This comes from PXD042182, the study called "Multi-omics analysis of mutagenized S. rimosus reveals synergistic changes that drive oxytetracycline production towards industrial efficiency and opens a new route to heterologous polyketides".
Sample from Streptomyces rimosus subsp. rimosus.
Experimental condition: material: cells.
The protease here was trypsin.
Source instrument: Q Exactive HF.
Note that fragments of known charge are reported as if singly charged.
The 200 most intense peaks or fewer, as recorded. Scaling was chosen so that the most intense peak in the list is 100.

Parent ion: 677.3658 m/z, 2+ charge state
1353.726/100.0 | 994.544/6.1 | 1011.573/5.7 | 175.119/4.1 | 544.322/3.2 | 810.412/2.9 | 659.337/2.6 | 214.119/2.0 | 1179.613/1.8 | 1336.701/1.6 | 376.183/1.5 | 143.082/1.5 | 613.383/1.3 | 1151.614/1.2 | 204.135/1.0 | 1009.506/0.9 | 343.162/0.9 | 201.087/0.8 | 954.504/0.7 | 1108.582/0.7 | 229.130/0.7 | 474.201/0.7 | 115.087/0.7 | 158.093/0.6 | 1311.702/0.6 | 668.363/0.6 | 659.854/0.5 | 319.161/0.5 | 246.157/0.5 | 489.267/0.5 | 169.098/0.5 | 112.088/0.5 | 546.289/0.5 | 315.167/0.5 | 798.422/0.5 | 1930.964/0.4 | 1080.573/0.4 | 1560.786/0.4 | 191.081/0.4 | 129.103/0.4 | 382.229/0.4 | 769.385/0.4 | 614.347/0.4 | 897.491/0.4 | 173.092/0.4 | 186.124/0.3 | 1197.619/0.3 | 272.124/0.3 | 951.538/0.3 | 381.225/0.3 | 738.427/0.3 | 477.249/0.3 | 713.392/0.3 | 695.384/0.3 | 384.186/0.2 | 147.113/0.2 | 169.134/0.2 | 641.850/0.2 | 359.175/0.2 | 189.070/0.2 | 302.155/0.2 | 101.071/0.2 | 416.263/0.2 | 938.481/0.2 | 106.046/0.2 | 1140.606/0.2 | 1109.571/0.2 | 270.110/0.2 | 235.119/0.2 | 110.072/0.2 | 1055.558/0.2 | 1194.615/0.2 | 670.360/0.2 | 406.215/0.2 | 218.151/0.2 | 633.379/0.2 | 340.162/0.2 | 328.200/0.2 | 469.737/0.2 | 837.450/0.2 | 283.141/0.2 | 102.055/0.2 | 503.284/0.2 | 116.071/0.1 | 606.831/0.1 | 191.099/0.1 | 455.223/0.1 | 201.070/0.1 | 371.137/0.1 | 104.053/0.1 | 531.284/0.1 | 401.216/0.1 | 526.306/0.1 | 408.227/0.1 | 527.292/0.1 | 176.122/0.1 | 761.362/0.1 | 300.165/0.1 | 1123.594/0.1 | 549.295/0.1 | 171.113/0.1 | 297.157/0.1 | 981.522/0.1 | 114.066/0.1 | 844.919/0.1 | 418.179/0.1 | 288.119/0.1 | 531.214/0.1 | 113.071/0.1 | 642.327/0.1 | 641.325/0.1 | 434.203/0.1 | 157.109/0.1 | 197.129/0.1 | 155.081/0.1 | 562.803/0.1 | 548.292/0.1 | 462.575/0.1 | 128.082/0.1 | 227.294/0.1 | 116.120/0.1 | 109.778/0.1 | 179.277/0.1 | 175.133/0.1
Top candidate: AAAEPVRDQAVAR (confidence 0.99)
Modified residues: none
Chemical formula: C56H96N20O19
Monoisotopic mass: 1352.7161 Da
Share of listed intensity explained: 84%
Cleavages seen: 11 of 12
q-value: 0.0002
Precursor neutral mass: 1352.717 Da
Residues the ladder does not order: P5-V6
Fragment annotation:
* 101.071 = immonium Q
* 102.055 = immonium E
* 112.088 = immonium R-NH3
* 115.087 = a(2)
* 143.082 = b(2)
* 157.109 = y(1)-H2O
* 158.093 = y(1)-NH3
* 175.119 = y(1)
* 176.122 = y(1)+i
* 186.124 = a(3)
* 214.119 = b(3)
* 229.130 = y(2)-NH3
* 246.157 = y(2)
* 272.124 = internal AAE
* 315.167 = a(4)
* 328.200 = y(3)-NH3
* 343.162 = b(4)
* 408.227 = y(7)(2+)
* 416.263 = y(4)
* 469.737 = b(9)(2+)
* 527.292 = y(5)-NH3
* 544.322 = y(5)
* 641.850 = y(12)(2+)
* 642.327 = y(6)-NH3
* 668.363 = precursor-H2O(2+)
* 695.384 = b(7)
* 798.422 = y(7)-NH3
* 810.412 = b(8)
* 897.491 = y(8)-NH3
* 994.544 = y(9)-NH3
* 1009.506 = b(10)
* 1011.573 = y(9)
* 1108.582 = b(11)
* 1123.594 = y(10)-NH3
* 1140.606 = y(10)
* 1151.614 = a(12)
* 1179.613 = b(12)
* 1194.615 = y(11)-NH3
* 1353.726 = precursor